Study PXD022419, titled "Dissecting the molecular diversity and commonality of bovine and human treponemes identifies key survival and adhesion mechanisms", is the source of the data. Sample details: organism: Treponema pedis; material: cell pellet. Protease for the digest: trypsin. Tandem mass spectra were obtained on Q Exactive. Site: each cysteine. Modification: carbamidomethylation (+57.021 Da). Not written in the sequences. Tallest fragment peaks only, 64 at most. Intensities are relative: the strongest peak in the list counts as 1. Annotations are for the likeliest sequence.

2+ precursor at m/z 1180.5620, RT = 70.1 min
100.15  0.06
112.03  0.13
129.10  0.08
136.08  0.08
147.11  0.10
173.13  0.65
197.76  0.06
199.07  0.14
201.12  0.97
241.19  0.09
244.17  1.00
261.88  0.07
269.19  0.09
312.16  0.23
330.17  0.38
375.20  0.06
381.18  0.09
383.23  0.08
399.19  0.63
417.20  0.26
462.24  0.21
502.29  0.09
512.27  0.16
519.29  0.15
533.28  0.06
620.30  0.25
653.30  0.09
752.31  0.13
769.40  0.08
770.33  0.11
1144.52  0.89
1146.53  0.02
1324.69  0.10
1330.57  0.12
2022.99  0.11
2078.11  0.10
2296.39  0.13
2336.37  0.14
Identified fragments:
m/z 147.11: y1
m/z 244.17: y2
m/z 375.20: y3
m/z 462.24: y4
m/z 533.28: y5
m/z 620.30: y6
m/z 1144.52: y10
m/z 201.12: b2
m/z 330.17: b3
m/z 417.20: b4
m/z 129.10: y1-H2O
m/z 312.16: b3-H2O
m/z 399.19: b4-H2O
m/z 512.27: b5-H2O
m/z 173.13: a2
m/z 136.08: immonium Y
Candidates:
  SIESLLDGTNWPTYYSASMPK, high
Modified residues: none | Chemical formula: C106H158N24O35S | Bonds covered: 10 of 20 | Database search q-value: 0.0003 | From protein: Hemin-binding protein B (hbpB, S5ZS42) | Residues: 173-193 | Order taken from the database: S1-I2, L5-W11, P12-Y15